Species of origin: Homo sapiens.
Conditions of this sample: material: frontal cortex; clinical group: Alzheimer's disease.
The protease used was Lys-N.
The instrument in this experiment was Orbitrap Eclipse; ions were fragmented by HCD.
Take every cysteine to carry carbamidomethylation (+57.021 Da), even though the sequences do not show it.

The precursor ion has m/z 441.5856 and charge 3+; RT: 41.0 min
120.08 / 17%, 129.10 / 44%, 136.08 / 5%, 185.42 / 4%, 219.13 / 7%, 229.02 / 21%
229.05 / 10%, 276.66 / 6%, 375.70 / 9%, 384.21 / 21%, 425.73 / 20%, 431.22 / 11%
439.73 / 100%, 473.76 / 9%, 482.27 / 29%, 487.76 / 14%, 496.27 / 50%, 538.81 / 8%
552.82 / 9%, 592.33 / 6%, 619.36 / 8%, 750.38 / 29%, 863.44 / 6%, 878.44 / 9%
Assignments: 219.13 = y2 +LS, 750.38 = b6, 375.70 = b6++, 878.44 = b7 +Q, 439.73 = b7++, 496.27 = b8++ +L, 552.82 = b9++ +I, 431.22 = b7-NH3++, 487.76 = b8-NH3++
Peptide: KLNEQHQLILS
Probability correct: 90%
Modifications: none
Calculated monoisotopic mass: 1321.7354 Da
Error: -0.3 ppm
Share of listed intensity explained: 53%
Bonds covered: 4 of 10